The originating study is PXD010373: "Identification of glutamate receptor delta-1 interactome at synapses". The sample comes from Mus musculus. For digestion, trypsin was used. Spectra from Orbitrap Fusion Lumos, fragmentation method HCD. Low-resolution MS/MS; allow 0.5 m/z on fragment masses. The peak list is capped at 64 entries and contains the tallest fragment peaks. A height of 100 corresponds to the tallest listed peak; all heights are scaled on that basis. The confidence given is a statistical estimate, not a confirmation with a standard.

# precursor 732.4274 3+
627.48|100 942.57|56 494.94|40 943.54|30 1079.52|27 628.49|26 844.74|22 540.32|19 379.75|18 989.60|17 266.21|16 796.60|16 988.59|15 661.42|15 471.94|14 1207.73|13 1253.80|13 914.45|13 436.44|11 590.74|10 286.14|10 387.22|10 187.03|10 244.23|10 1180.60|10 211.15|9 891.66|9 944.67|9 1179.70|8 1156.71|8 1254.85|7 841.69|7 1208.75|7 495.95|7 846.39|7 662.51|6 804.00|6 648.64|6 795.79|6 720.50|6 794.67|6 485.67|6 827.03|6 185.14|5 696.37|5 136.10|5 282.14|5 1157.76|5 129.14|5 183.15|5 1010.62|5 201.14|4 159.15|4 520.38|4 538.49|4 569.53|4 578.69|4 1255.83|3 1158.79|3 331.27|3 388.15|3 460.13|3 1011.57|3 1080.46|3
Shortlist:
#1 RAPAPPAPLAPPAPPAPPALTPK - good, 90%
PTMs: none | Monoisotopic mass: 2194.2626 Da | Intensity explained: 52% | Bond coverage: 8 of 22 | Species: Mus musculus | Order not shown by the fragments: R1-A7, P12-A13, P15-T21, P22-K23
Identified fragments:
mz,ion
627.48,y13^2+
942.57,b10
494.94,y10^2+
943.54,b10 iso1
379.75,b8^2+
988.59,y10
661.42,b7
471.94,b10^2+
1207.73,b13
1253.80,y13
436.44,b9^2+
244.23,y2
211.15,b2-17
891.66,y9
1156.71,y12
1254.85,y13 iso1
1208.75,b13 iso1
662.51,b7 iso1
1157.76,y12 iso1
520.38,b11^2+
331.27,b7^2+